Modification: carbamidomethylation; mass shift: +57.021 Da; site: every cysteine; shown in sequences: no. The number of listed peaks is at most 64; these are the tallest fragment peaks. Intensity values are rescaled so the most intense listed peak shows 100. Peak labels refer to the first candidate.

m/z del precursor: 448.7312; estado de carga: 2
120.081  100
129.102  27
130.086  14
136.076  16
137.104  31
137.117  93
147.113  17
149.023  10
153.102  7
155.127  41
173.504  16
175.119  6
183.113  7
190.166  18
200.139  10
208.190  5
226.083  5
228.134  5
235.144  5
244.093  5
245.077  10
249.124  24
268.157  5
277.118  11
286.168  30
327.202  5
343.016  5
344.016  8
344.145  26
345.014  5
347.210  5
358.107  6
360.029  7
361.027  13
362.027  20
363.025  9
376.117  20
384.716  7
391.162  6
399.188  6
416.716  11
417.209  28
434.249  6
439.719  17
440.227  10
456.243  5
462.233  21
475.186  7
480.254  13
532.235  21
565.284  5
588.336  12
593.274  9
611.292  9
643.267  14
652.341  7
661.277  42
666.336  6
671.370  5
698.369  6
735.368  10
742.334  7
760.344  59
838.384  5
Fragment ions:
- 155.127: y1 +K(+8)
- 286.168: y2 +M
- 417.209: y3 +M
- 532.235: y4 +D
- 661.277: y5 +E
- 760.344: y6 +V
- 480.254: b4
- 611.292: b5 +M
- 742.334: b6 +M
- 137.117: y1-H2O
- 268.157: y2-H2O
- 643.267: y5-H2O
- 208.190: a2
- 344.145: int VED
- 358.107: int EDM-H2O
- 376.117: int EDM
- 475.186: int VEDM
Matches:
  K(+8)VEDMMK(+8) | 99%
Elemental formula: C24[13C]12H65N5[15N]4O12S2
Mass error: +0.0 ppm
Explained intensity: 43%
Backbone bonds with an ion: 6 of 6
Source protein: Elongation factor 2 (EEF2, P13639)
Protein's organism: Homo sapiens
Neutral mass: 895.448 Da
Order taken from the database: none

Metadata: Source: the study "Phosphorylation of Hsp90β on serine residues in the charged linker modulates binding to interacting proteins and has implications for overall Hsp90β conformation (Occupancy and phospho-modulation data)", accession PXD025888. Sample: Homo sapiens. The data come from Orbitrap Fusion.